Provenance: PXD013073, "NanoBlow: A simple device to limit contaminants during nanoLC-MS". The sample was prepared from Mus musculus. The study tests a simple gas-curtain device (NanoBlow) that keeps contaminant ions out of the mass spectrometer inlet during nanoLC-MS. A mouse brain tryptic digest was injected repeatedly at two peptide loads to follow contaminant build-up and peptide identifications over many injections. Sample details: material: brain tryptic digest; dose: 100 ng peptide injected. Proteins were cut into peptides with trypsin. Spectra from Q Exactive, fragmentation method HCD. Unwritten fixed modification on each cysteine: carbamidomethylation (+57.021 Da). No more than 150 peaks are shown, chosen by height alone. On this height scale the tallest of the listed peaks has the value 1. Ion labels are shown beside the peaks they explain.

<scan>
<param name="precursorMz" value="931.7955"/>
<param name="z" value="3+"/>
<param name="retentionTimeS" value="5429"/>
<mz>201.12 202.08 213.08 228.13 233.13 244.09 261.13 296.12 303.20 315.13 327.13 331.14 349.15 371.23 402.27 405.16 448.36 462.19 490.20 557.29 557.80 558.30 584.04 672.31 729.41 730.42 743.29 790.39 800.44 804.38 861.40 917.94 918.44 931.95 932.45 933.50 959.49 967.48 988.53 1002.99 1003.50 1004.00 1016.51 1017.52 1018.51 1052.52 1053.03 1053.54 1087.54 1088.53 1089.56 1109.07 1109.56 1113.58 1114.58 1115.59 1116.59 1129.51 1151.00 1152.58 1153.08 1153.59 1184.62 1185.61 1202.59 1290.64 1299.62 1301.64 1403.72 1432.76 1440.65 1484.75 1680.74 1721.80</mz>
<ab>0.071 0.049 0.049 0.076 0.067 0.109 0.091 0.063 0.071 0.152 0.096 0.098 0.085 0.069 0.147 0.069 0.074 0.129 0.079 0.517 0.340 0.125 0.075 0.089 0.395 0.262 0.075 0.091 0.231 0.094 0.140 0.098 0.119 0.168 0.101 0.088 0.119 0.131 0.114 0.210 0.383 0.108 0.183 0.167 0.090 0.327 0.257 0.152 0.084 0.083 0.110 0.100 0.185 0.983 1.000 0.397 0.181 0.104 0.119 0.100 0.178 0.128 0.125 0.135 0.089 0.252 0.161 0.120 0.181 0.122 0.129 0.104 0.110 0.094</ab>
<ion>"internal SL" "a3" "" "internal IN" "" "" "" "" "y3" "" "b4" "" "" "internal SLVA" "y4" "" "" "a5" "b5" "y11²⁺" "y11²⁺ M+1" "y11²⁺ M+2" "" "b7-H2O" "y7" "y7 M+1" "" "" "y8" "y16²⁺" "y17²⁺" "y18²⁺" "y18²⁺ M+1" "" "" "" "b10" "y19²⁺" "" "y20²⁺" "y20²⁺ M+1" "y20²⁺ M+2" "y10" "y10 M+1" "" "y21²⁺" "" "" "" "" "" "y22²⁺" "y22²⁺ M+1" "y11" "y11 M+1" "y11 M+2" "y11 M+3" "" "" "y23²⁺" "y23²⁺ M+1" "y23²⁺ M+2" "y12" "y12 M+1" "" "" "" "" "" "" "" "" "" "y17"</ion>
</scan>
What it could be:
  GDGPYSLVAVINSAQDAPSEAPTEVGVK with a sodium ion in place of a proton (+21.982 Da); the site is not settled - highly likely
Protein: Contactin-1 (Cntn1, P12960); Location: 793-820